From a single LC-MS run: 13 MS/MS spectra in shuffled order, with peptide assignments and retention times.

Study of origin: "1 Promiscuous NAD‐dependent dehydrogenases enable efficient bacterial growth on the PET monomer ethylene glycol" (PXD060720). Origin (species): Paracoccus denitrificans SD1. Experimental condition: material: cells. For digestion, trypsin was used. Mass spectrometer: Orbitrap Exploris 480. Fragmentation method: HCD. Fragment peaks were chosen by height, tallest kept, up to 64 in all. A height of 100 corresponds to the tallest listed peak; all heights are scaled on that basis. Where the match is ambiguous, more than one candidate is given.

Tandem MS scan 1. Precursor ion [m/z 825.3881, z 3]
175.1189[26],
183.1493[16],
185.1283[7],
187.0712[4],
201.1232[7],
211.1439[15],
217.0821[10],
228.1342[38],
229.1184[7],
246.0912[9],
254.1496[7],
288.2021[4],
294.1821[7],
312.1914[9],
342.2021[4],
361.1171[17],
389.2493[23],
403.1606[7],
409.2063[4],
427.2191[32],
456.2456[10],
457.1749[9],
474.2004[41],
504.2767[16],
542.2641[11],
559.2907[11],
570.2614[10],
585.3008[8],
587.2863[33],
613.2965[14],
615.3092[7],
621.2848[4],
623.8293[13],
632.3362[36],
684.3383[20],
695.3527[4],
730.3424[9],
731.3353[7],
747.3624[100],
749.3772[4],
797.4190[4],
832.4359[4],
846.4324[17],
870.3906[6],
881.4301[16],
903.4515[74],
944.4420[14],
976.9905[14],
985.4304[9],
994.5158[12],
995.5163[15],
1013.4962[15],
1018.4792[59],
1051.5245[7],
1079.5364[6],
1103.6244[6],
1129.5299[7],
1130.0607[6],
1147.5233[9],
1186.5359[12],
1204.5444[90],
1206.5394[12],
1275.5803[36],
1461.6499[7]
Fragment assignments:
* 175.1189 = y1 +R
* 288.2021 = y2 +I
* 389.2493 = y3 +T
* 504.2767 = y4 +D
* 632.3362 = y5 +Q
* 747.3624 = y6 +D
* 846.4324 = y7 +V
* 903.4515 = y8 +G
* 1018.4792 = y9 +D
* 1147.5233 = y10 +E
* 1204.5444 = y11 +G
* 1275.5803 = y12 +A
* 1461.6499 = y13 +W
* 731.3353 = y13++
* 944.4420 = y17++
* 228.1342 = b2 +LN
* 474.2004 = b4 +MD
* 587.2863 = b5 +L
* 684.3383 = b6 +P
* 797.4190 = b7 +I
* 1013.4962 = b9 +TD
* 615.3092 = y5-NH3
* 730.3424 = y6-NH3
* 1186.5359 = y11-H2O
* 457.1749 = b4-NH3
* 570.2614 = b5-NH3
* 559.2907 = a5
* 183.1493 = int(LP-CO)
* 187.0712 = int(GE)
* 201.1232 = int(DL-CO)
* 211.1439 = int(LP)
* 217.0821 = int(TD)
* 229.1184 = int(DL)
* 246.0912 = int(NM)
* 294.1821 = int(PIT-H2O)
* 312.1914 = int(PIT)
* 361.1171 = int(NMD)
* 403.1606 = int(TDW)
* 427.2191 = int(PITD)
* 613.2965 = int(PITDW)
Sequence: LNMDLPITDWAGEDGVDQDTIR
Probability: 99%
Other candidates: n/a
RT: 92.7 min

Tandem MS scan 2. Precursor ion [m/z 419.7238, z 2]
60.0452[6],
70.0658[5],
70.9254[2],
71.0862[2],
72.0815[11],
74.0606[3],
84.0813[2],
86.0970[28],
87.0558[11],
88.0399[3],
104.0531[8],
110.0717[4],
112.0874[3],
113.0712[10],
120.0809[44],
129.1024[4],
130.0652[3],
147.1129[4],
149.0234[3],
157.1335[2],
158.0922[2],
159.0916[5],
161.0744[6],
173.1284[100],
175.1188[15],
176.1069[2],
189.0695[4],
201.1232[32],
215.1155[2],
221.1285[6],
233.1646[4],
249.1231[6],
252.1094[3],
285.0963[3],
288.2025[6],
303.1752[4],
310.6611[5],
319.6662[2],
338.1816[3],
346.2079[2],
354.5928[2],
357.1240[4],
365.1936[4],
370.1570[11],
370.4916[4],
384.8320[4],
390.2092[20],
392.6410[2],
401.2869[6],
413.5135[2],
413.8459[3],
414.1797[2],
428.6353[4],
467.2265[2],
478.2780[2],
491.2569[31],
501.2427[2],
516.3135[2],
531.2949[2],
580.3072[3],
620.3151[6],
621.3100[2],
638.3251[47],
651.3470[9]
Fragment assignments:
* 175.1188 = y1 +R
* 303.1752 = y3 +AG
* 390.2092 = y4 +S
* 491.2569 = y5 +T
* 638.3251 = y6 +F
* 319.6662 = y6++
* 201.1232 = b2 +SL
* 158.0922 = y1-NH3
* 215.1155 = y2-NH3
* 620.3151 = y6-H2O
* 310.6611 = y6-H2O++
* 60.0452 = a1
* 173.1284 = a2
* 221.1285 = int(FT-CO)
* 249.1231 = int(FT)
* 74.0606 = T immonium
* 86.0970 = L/I immonium
* 112.0874 = R-NH3 immonium
* 120.0809 = F immonium
Sequence: SLFTSAGR
Probability: 99%
Other candidates: n/a
RT: 30.3 min

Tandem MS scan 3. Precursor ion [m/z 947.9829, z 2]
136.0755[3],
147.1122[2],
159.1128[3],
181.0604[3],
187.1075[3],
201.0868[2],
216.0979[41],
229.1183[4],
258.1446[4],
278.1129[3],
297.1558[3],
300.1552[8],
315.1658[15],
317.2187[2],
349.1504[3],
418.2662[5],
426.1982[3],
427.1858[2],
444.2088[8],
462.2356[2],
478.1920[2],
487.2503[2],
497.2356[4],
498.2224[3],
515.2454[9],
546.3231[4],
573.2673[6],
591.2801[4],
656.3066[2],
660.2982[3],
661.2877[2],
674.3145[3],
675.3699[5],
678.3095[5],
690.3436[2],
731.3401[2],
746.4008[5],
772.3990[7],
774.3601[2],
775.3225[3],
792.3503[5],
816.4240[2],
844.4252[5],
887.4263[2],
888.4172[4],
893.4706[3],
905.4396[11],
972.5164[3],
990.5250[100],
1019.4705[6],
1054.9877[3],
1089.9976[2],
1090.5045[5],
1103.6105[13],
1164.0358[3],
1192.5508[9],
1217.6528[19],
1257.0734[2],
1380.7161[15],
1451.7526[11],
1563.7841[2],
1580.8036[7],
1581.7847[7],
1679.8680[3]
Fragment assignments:
* 147.1122 = y1 +K
* 317.2187 = y3 +GI
* 418.2662 = y4 +T
* 546.3231 = y5 +Q
* 675.3699 = y6 +E
* 746.4008 = y7 +A
* 893.4706 = y8 +F
* 990.5250 = y9 +P
* 1103.6105 = y10 +I
* 1217.6528 = y11 +N
* 1380.7161 = y12 +Y
* 1451.7526 = y13 +A
* 1580.8036 = y14 +E
* 1679.8680 = y15 +V
* 216.0979 = b2 +SQ
* 315.1658 = b3 +V
* 444.2088 = b4 +E
* 515.2454 = b5 +A
* 678.3095 = b6 +Y
* 792.3503 = b7 +N
* 905.4396 = b8 +I
* 972.5164 = y9-H2O
* 487.2503 = y9-NH3++
* 297.1558 = b3-H2O
* 426.1982 = b4-H2O
* 427.1858 = b4-NH3
* 497.2356 = b5-H2O
* 498.2224 = b5-NH3
* 660.2982 = b6-H2O
* 661.2877 = b6-NH3
* 775.3225 = b7-NH3
* 887.4263 = b8-H2O
* 888.4172 = b8-NH3
* 201.0868 = int(EA)
* 229.1183 = int(VE)
* 278.1129 = int(YN)
* 300.1552 = int(VEA)
* 349.1504 = int(AYN)
* 462.2356 = int(AYNI)
* 478.1920 = int(EAYN)
* 573.2673 = int(PFAEQ)
* 674.3145 = int(PFAEQT)
* 136.0755 = Y immonium
Sequence: SQVEAYNIPFAEQTGIK
Probability: 99%
Other candidates: n/a
RT: 68.0 min

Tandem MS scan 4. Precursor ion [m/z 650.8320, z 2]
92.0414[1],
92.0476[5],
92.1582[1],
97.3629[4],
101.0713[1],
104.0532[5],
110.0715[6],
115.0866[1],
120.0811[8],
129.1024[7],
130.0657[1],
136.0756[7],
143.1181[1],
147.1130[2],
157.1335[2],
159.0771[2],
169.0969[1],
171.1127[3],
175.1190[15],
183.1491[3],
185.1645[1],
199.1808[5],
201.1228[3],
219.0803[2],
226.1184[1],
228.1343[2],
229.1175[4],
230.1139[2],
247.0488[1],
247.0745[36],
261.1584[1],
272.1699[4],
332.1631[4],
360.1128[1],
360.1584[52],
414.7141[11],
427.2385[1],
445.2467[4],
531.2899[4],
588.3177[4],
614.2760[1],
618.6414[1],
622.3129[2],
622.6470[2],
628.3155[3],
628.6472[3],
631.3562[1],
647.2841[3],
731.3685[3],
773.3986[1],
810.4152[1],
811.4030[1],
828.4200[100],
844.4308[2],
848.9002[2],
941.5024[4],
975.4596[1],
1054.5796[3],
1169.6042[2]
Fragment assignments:
* 175.1190 = y1 +R
* 531.2899 = y4 +QLD
* 731.3685 = y6 +AE
* 828.4200 = y7 +P
* 414.7141 = y7++
* 941.5024 = y8 +I
* 1054.5796 = y9 +L
* 247.0745 = b2 +MD
* 360.1584 = b3 +L
* 810.4152 = y7-H2O
* 219.0803 = a2
* 332.1631 = a3
* 169.0969 = int(PA)
* 201.1228 = int(DL-CO)
* 229.1175 = int(DL)
* 101.0713 = Q immonium
* 104.0532 = M immonium
Sequence: MDLIPAEQLDR
Probability: 99%
Other candidates: n/a
RT: 61.0 min

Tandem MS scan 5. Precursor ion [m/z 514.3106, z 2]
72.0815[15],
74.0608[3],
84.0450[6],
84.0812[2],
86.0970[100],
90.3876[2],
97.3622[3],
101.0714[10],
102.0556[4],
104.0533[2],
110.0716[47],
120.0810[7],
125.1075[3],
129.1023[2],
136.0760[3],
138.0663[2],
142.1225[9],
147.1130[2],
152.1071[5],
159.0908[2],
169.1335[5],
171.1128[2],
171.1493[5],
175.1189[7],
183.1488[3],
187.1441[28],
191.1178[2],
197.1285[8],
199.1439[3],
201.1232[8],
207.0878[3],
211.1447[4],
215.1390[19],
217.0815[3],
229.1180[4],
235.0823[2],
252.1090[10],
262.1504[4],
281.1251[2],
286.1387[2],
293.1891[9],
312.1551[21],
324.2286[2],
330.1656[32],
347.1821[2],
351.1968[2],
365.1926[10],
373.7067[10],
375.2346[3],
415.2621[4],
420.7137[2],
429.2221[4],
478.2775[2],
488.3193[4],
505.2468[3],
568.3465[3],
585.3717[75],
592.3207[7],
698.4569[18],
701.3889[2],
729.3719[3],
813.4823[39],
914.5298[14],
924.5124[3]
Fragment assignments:
* 175.1189 = y1 +R
* 262.1504 = y2 +S
* 375.2346 = y3 +L
* 488.3193 = y4 +L
* 585.3717 = y5 +P
* 293.1891 = y5++
* 698.4569 = y6 +L
* 813.4823 = y7 +D
* 914.5298 = y8 +T
* 215.1390 = b2 +LT
* 330.1656 = b3 +D
* 568.3465 = y5-NH3
* 197.1285 = b2-H2O
* 312.1551 = b3-H2O
* 187.1441 = a2
* 183.1488 = int(LP-CO)
* 201.1232 = int(LS)
* 211.1447 = int(LP)
* 217.0815 = int(TD)
* 229.1180 = int(DL)
* 324.2286 = int(LPL)
* 74.0608 = T immonium
* 86.0970 = L/I immonium
Sequence: LTDLPLLSR
Probability: 99%
Other candidates: n/a
RT: 66.3 min

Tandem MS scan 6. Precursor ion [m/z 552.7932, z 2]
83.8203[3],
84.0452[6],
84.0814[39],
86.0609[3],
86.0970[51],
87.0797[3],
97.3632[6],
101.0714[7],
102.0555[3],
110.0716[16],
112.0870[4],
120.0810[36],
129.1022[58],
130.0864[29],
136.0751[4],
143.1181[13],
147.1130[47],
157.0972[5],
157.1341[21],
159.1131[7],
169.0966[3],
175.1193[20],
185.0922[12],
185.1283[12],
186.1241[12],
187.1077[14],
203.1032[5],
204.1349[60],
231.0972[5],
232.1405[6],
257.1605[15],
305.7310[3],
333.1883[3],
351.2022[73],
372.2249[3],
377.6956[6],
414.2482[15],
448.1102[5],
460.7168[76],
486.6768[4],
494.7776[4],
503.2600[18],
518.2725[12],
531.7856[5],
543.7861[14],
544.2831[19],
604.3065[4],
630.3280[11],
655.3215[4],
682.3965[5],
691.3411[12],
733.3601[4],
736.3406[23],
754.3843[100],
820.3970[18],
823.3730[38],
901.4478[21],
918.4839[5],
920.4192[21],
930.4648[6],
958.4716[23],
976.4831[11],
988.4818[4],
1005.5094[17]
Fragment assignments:
* 147.1130 = y1 +K
* 204.1349 = y2 +G
* 351.2022 = y3 +F
* 691.3411 = y6 +PQD
* 918.4839 = y8 +AR
* 1005.5094 = y9 +S
* 503.2600 = y9++
* 187.1077 = b2 +VS
* 414.2482 = b4 +AR
* 754.3843 = b7 +PQD
* 377.6956 = b7++
* 901.4478 = b8 +F
* 958.4716 = b9 +G
* 129.1022 = y1-H2O
* 130.0864 = y1-NH3
* 186.1241 = y2-H2O
* 988.4818 = y9-NH3
* 169.0966 = b2-H2O
* 159.1131 = a2
* 543.7861 = p-H2O++
* 544.2831 = p-NH3++
* 84.0452 = Q-NH3 immonium
* 84.0814 = K-NH3 immonium
* 101.0714 = Q immonium
* 112.0870 = R-NH3 immonium
* 120.0810 = F immonium
Sequence: VSARPQDFGK
Probability: 99%
Other candidates: n/a
Probable second peptide in the scan: IAPSGTNMTGR [z=2] - y1 175.1193, b2 185.1283, y2 232.1405, y3 333.1883, y7 736.3406, y8 823.3730, y9 920.4192
RT: 16.6 min

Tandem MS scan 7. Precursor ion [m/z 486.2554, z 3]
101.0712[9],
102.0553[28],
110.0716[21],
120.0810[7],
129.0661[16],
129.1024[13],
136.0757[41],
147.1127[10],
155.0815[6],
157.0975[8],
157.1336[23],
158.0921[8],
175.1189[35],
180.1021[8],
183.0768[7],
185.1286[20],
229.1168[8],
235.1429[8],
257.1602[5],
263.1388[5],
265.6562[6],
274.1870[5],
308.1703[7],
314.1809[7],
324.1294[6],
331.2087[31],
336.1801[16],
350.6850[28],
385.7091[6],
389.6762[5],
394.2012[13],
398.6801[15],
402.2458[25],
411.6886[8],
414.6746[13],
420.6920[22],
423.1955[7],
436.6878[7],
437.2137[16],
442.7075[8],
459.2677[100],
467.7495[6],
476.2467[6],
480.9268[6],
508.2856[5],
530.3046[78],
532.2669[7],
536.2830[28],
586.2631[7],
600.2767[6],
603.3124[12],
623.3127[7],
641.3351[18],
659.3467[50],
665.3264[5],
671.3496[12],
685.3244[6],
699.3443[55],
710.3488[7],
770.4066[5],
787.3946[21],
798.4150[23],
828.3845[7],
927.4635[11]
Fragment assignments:
* 175.1189 = y1 +R
* 274.1870 = y2 +V
* 331.2087 = y3 +G
* 402.2458 = y4 +A
* 459.2677 = y5 +G
* 530.3046 = y6 +A
* 265.6562 = y6++
* 659.3467 = y7 +E
* 308.1703 = b3 +LGH
* 437.2137 = b4 +E
* 536.2830 = b5 +V
* 699.3443 = b6 +Y
* 798.4150 = b7 +V
* 927.4635 = b8 +E
* 158.0921 = y1-NH3
* 257.1602 = y2-NH3
* 314.1809 = y3-NH3
* 641.3351 = y7-H2O
* 508.2856 = a5
* 671.3496 = a6
* 101.0712 = int(AG-CO)
* 129.0661 = int(AG)
* 129.1024 = int(GV-CO)
* 157.0975 = int(GV)
* 229.1168 = int(EV)
* 235.1429 = int(VY-CO)
* 263.1388 = int(VY)
* 324.1294 = int(GHE)
* 423.1955 = int(GHEV)
* 102.0553 = E immonium
* 110.0716 = H immonium
* 136.0757 = Y immonium
Sequence: LGHEVYVEAGAGVR
Probability: 99%
Other candidates: n/a
RT: 31.4 min

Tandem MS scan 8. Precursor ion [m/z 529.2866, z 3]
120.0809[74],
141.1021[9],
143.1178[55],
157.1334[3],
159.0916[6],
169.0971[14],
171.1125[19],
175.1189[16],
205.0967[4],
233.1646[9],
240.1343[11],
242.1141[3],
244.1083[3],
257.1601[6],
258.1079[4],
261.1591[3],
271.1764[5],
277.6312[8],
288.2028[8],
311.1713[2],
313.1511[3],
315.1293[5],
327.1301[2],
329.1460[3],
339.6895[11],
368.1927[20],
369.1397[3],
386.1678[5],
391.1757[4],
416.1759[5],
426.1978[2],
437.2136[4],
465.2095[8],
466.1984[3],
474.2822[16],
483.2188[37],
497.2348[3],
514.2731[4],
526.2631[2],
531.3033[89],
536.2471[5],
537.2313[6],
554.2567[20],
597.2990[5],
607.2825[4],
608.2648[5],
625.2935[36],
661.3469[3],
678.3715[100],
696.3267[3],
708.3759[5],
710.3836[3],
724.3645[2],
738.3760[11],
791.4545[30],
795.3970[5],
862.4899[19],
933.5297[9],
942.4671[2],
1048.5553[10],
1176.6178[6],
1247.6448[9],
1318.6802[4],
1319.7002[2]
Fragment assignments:
* 175.1189 = y1 +R
* 288.2028 = y2 +L
* 474.2822 = y3 +W
* 531.3033 = y4 +G
* 678.3715 = y5 +F
* 339.6895 = y5++
* 791.4545 = y6 +L
* 862.4899 = y7 +A
* 933.5297 = y8 +A
* 1048.5553 = y9 +D
* 1176.6178 = y10 +Q
* 1247.6448 = y11 +A
* 1318.6802 = y12 +A
* 708.3759 = y13++ +P
* 171.1125 = b2 +AV
* 724.3645 = b8
* 795.3970 = b9 +A
* 271.1764 = y2-NH3
* 514.2731 = y4-NH3
* 661.3469 = y5-NH3
* 143.1178 = a2
* 141.1021 = int(PA-CO)
* 169.0971 = int(PA)
* 205.0967 = int(FG)
* 233.1646 = int(LF-CO)
* 240.1343 = int(PAA)
* 244.1083 = int(GW)
* 258.1079 = int(DAA)
* 261.1591 = int(LF)
* 315.1293 = int(AQD)
* 368.1927 = int(PAAQ)
* 386.1678 = int(AAQD)
* 391.1757 = int(FGW)
* 483.2188 = int(PAAQD)
* 554.2567 = int(PAAQDA)
* 120.0809 = F immonium
* 159.0916 = W immonium
Sequence: AVPAAQDAALFGWLR
Probability: 99%
Other candidates: n/a
RT: 96.9 min

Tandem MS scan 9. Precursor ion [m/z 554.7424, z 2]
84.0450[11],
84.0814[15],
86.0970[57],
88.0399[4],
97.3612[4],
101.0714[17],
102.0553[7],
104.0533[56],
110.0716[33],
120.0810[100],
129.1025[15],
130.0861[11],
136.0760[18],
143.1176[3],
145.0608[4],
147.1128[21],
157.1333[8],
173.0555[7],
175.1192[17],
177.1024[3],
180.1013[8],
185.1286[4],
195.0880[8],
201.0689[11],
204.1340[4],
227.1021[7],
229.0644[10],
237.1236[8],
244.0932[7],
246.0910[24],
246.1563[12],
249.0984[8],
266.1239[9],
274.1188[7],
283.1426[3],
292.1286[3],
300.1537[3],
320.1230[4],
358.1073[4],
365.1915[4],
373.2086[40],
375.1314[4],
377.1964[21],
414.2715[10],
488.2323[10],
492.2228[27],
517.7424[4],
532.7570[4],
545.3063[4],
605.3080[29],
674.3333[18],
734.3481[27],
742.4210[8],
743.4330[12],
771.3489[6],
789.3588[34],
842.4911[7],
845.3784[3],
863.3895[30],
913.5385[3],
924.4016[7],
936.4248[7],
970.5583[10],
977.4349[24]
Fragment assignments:
* 175.1192 = y1 +R
* 377.1964 = y3 +AM
* 492.2228 = y4 +D
* 605.3080 = y5 +I
* 734.3481 = y6 +E
* 863.3895 = y7 +E
* 977.4349 = y8 +N
* 246.0910 = b2 +MN
* 375.1314 = b3 +E
* 845.3784 = y7-H2O
* 229.0644 = b2-NH3
* 358.1073 = b3-NH3
* 300.1537 = int(IDA)
* 84.0450 = E-H2O immonium
* 86.0970 = L/I immonium
* 88.0399 = D immonium
* 102.0553 = E immonium
* 104.0533 = M immonium
Sequence: MNEEIDAMR
Probability: 99%
Other candidates: n/a
RT: 29.0 min

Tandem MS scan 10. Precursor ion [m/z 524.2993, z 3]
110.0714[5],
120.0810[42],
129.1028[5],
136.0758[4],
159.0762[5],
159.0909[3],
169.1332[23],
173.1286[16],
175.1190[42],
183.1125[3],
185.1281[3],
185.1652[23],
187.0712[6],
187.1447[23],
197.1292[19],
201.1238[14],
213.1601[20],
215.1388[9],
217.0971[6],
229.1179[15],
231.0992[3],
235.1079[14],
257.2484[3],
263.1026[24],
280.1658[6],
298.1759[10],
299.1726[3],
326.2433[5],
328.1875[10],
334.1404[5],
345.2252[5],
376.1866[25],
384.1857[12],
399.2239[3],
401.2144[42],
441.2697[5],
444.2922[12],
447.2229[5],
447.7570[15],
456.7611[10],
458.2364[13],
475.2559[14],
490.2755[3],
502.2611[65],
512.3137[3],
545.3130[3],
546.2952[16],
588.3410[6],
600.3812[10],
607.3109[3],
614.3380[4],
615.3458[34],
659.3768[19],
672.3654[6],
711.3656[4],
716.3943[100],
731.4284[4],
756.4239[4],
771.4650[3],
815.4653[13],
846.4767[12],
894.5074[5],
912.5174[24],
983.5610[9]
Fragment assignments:
* 175.1190 = y1 +R
* 401.2144 = y3 +PE
* 502.2611 = y4 +T
* 615.3458 = y5 +I
* 716.3943 = y6 +T
* 815.4653 = y7 +V
* 912.5174 = y8 +P
* 456.7611 = y8++
* 983.5610 = y9 +A
* 263.1026 = b2 +FD
* 376.1866 = b3 +I
* 475.2559 = b4 +V
* 588.3410 = b5 +I
* 659.3768 = b6 +A
* 756.4239 = b7 +P
* 384.1857 = y3-NH3
* 299.1726 = y5-H2O++
* 894.5074 = y8-H2O
* 447.7570 = y8-H2O++
* 235.1079 = a2
* 169.1332 = int(PV-CO)
* 173.1286 = int(VT-CO)
* 183.1125 = int(VT-H2O)
* 185.1281 = int(IA)
* 185.1652 = int(IV-CO)
* 187.1447 = int(TI-CO)
* 197.1292 = int(PV)
* 201.1238 = int(VT)
* 213.1601 = int(IV)
* 215.1388 = int(TI)
* 229.1179 = int(DI)
* 280.1658 = int(PVT-H2O)
* 298.1759 = int(PVT)
* 326.2433 = int(IVI)
* 328.1875 = int(DIV)
* 441.2697 = int(DIVI)
* 120.0810 = F immonium
Sequence: FDIVIAPVTITPER
Probability: 99%
Other candidates: n/a
RT: 88.3 min

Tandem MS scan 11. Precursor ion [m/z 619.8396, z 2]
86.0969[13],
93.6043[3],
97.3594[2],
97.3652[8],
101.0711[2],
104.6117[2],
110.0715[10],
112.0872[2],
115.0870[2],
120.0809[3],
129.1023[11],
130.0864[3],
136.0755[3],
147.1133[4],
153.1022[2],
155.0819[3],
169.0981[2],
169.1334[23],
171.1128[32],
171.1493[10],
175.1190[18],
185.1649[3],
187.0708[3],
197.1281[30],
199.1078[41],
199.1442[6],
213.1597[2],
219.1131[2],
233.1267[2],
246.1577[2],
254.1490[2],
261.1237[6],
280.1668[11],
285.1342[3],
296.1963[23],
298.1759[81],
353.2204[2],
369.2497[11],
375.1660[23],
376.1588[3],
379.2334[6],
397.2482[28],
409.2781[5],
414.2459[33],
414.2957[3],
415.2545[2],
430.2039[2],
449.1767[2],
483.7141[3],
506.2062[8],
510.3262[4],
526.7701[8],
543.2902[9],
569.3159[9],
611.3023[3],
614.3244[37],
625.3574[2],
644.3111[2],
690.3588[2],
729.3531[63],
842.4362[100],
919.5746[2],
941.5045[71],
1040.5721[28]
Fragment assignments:
* 175.1190 = y1 +R
* 246.1577 = y2 +A
* 414.2459 = y4 +PA
* 543.2902 = y5 +E
* 614.3244 = y6 +A
* 729.3531 = y7 +D
* 842.4362 = y8 +I
* 941.5045 = y9 +V
* 1040.5721 = y10 +V
* 569.3159 = y11++ +P
* 199.1078 = b2 +TP
* 298.1759 = b3 +V
* 397.2482 = b4 +V
* 510.3262 = b5 +I
* 625.3574 = b6 +D
* 280.1668 = b3-H2O
* 379.2334 = b4-H2O
* 171.1128 = a2
* 369.2497 = a4
* 169.0981 = int(PA)
* 169.1334 = int(PV-CO)
* 171.1493 = int(VV-CO)
* 185.1649 = int(VI-CO)
* 187.0708 = int(DA)
* 197.1281 = int(PV)
* 199.1442 = int(VV)
* 213.1597 = int(VI)
* 296.1963 = int(PVV)
* 409.2781 = int(PVVI)
* 86.0969 = L/I immonium
* 112.0872 = R-NH3 immonium
Sequence: TPVVIDAEPAAR
Probability: 99%
Other candidates: n/a
RT: 36.4 min

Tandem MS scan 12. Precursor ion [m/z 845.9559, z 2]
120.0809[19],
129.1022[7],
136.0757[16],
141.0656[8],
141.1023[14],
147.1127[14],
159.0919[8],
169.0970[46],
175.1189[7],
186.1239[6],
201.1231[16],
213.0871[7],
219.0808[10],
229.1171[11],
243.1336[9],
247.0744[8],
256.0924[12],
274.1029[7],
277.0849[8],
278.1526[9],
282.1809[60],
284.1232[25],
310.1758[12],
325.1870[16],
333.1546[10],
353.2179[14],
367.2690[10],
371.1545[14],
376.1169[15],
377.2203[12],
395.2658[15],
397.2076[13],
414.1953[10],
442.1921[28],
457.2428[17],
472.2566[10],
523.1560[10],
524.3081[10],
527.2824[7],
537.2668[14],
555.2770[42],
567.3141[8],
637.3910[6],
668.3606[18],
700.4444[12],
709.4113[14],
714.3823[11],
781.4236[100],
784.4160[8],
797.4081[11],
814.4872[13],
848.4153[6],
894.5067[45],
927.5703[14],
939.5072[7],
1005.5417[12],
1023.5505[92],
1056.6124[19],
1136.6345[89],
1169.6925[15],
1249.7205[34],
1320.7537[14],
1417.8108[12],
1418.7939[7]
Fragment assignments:
* 147.1127 = y1 +K
* 310.1758 = y2 +Y
* 457.2428 = y3 +F
* 781.4236 = y6 +PNL
* 894.5067 = y7 +L
* 1023.5505 = y8 +E
* 1136.6345 = y9 +I
* 1249.7205 = y10 +L
* 1320.7537 = y11 +A
* 1417.8108 = y12 +P
* 709.4113 = y12++
* 274.1029 = b3 +ASD
* 371.1545 = b4 +P
* 442.1921 = b5 +A
* 555.2770 = b6 +L
* 668.3606 = b7 +I
* 797.4081 = b8 +E
* 129.1022 = y1-H2O
* 1005.5417 = y8-H2O
* 141.0656 = b2-H2O
* 256.0924 = b3-H2O
* 537.2668 = b6-H2O
* 414.1953 = a5
* 527.2824 = a6
* 141.1023 = int(PA-CO)
* 169.0970 = int(PA)
* 213.0871 = int(DP)
* 243.1336 = int(IE)
* 282.1809 = int(PAL)
* 284.1232 = int(DPA)
* 325.1870 = int(LPN)
* 395.2658 = int(PALI)
* 397.2076 = int(DPAL)
* 472.2566 = int(PNLF)
* 524.3081 = int(PALIE)
* 637.3910 = int(PALIEL)
* 120.0809 = F immonium
* 136.0757 = Y immonium
Sequence: ASDPALIELPNLFYK
Probability: 99%
Other candidates: n/a
Probable second peptide in the scan: DMEM(+15.99)LEINPLIVMK [z=2] - b2 247.0744, y2 278.1526, b3 376.1169, y3 377.2203, b4 523.1560, y6 700.4444, y7 814.4872, y8 927.5703, y9 1056.6124, y10 1169.6925
RT: 100.0 min

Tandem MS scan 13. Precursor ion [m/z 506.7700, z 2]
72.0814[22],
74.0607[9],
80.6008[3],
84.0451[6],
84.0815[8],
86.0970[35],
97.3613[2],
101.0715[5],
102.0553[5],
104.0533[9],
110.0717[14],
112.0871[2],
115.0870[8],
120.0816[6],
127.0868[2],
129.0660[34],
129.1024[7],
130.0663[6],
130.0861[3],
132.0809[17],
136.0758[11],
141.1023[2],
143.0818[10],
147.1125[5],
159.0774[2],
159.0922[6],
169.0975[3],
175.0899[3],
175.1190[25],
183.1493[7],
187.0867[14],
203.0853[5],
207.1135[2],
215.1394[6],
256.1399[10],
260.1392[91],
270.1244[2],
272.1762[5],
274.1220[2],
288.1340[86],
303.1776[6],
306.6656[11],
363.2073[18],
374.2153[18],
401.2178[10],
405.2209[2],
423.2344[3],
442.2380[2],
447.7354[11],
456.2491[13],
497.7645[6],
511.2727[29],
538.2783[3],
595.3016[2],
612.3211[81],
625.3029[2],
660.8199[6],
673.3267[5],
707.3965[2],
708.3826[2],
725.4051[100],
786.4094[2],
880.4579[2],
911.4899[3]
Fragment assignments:
* 175.1190 = y1 +R
* 303.1776 = y2 +Q
* 374.2153 = y3 +A
* 511.2727 = y4 +H
* 256.1399 = y4++
* 612.3211 = y5 +T
* 306.6656 = y5++
* 725.4051 = y6 +I
* 363.2073 = y6++
* 911.4899 = y7 +W
* 456.2491 = y7++
* 288.1340 = b2 +TW
* 401.2178 = b3 +I
* 595.3016 = y5-NH3
* 707.3965 = y6-H2O
* 708.3826 = y6-NH3
* 447.7354 = y7-NH3++
* 270.1244 = b2-H2O
* 74.0607 = a1
* 260.1392 = a2
* 497.7645 = p-H2O++
* 215.1394 = int(IT)
* 423.2344 = int(ITHA)
* 538.2783 = int(WITH)
* 84.0451 = Q-NH3 immonium
* 86.0970 = L/I immonium
* 101.0715 = Q immonium
* 110.0717 = H immonium
* 112.0871 = R-NH3 immonium
* 159.0922 = W immonium
Sequence: TWITHAQR
Probability: 99%
Other candidates: n/a
RT: 19.5 min